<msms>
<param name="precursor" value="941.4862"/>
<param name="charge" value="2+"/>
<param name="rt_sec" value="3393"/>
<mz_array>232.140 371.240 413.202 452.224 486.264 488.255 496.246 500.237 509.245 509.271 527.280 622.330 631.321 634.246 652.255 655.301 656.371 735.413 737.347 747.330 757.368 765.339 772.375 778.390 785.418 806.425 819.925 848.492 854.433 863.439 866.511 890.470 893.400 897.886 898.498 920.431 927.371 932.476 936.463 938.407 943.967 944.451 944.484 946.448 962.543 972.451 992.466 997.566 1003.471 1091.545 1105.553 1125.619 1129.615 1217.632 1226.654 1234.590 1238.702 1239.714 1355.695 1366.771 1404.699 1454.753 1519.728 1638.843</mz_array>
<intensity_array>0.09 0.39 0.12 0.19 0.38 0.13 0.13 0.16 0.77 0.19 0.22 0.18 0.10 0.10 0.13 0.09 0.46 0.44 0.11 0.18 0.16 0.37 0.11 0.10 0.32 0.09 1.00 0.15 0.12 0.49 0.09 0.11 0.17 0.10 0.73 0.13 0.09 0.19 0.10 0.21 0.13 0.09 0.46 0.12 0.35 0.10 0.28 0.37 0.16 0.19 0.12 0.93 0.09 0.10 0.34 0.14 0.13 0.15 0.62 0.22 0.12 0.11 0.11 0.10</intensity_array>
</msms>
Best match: GVSPSVETYNILIGGYGR, 0.99
Modifications: none
Chemical formula: C84H132N22O27
Calculated mass: 1880.9632 Da
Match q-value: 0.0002
Residues whose order the peaks leave open: G1-V2, P4-S5, G15-Y16, G17-R18
What each peak is:
819.925  y(15)++
1125.619  y(10)
509.245  y(5)
1355.695  y(12)
863.439  y(16)++
735.413  y(7)
962.543  y(9)
1226.654  y(11)
527.280  b(6)
509.271  b(6)-H2O
932.476  parent-H2O++
452.224  y(4)
622.330  y(6)
757.368  b(8)
848.492  y(8)
920.431  b(9)
854.433  y(16)-H2O++
413.202  int PSVE
1454.753  y(13)
1638.843  y(15)
232.140  y(2)

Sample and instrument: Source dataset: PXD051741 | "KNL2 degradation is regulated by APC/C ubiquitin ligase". The analysed material came from Arabidopsis thaliana. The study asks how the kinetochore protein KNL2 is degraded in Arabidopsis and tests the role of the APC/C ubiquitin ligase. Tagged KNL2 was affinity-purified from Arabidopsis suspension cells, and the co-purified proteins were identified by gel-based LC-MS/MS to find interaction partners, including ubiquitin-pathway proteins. Conditions of this sample: extract: IgG bead affinity purification, in-gel tryptic digest. The digestion used trypsin. Acquisition was done on maXis.